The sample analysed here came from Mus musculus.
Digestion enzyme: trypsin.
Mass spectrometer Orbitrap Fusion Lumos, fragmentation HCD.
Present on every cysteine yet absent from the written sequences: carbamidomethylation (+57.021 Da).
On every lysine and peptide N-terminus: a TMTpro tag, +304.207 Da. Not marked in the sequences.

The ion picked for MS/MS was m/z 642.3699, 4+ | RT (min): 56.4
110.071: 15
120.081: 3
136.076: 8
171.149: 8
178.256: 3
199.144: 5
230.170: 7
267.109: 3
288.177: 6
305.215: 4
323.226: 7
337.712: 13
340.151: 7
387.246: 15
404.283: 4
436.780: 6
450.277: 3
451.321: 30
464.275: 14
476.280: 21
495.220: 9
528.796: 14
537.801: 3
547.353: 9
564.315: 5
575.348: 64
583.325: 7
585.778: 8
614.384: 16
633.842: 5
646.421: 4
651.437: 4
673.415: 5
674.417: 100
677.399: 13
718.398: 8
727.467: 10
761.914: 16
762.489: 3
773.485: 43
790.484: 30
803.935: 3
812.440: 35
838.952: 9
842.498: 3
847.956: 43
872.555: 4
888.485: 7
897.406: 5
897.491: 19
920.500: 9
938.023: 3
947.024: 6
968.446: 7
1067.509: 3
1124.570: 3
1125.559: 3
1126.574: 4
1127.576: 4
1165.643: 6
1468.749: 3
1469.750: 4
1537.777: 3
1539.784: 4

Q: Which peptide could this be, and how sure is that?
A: NGVVVVATSNRPPEDLYK - 99%

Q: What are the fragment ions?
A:
451.32,y1
614.38,y2
727.47,y3
842.50,y4
1165.64,y7
583.33,y7++
718.40,y9++
761.91,y10++
812.44,y11++
847.96,y12++
897.49,y13++
947.02,y14++
476.28,b2
575.35,b3
674.42,b4
773.49,b5
872.56,b6
920.50,b15++
838.95,y12-H2O++
888.49,y13-H2O++
938.02,y14-H2O++
547.35,a3
646.42,a4
171.15,int(VV-CO)
199.14,int(VV)
136.08,immonium Y
305.22,intact tag